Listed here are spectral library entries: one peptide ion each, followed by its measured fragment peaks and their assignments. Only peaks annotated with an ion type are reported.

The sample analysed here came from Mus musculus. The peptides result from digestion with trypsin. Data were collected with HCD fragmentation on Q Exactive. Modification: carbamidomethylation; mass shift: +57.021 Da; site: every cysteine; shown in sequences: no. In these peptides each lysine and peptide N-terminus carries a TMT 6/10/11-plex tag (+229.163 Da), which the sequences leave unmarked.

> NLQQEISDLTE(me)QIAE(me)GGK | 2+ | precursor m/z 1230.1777
102.056 1 imm(E)
230.171 100 tag ion
242.149 2 internal LQ
245.115 2 internal TE(me)
254.114 2 internal E(me)Q-18
272.124 2 internal E(me)Q
316.219 16 a(1)
344.214 74 b(1)
373.172 2 internal TE(me)Q
376.276 28 y(1)
429.303 28 a(2)
433.297 18 y(2)
457.297 36 b(2)
490.319 41 y(3)
557.361 9 a(3)
568.335 1 b(3)-17
585.357 37 b(3)
633.377 22 y(4)
685.419 9 a(4)
704.415 34 y(5)
713.415 24 b(4)
814.462 6 a(5)
817.500 15 y(6)
825.431 5 b(5)-17
842.457 35 b(5)
927.549 2 y(7)-18
938.516 2 b(6)-17
945.552 7 y(7)
955.542 11 b(6)
1042.576 2 b(7)
1088.616 2 y(8)
1089.610 2 y(8)+i
1140.579 2 b(8)-17
1157.603 14 b(8)
1189.658 2 y(9)
1190.667 2 y(9)+i
1270.685 2 b(9)
1271.680 3 b(9)+i
1302.747 3 y(10)
How sure: strong